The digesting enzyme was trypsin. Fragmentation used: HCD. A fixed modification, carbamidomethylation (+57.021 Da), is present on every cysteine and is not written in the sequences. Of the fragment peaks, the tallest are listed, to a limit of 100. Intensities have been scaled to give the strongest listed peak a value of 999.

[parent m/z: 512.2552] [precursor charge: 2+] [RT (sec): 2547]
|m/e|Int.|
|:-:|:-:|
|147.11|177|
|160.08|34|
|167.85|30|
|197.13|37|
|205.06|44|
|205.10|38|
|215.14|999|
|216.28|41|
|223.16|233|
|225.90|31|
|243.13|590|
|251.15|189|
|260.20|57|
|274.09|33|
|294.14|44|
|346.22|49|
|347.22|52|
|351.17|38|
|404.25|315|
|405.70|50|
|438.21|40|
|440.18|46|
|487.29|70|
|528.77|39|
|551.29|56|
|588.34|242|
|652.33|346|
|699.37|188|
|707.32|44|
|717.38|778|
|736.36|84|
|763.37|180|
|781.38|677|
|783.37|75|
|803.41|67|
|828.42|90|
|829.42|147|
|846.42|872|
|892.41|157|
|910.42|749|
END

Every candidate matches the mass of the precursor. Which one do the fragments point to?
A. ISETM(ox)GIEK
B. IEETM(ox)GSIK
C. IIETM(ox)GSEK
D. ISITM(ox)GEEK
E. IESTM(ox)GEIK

B, namely IEETM(ox)GSIK. Compare the matched b and y ions: 2 for A, 9 for B, 2 for C, 2 for D and 5 for E.

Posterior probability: 0.99
Peaks accounted for:
147.11	y1
205.06	int. M(ox)G
215.14	a2
243.13	b2
260.20	y2
347.22	y3
404.25	y4
551.29	y5
588.34	y6-CH4SO
652.33	y6
717.38	y7-CH4SO
763.37	y7-H2O
781.38	y7
846.42	y8-CH4SO
892.41	y8-H2O
910.42	y8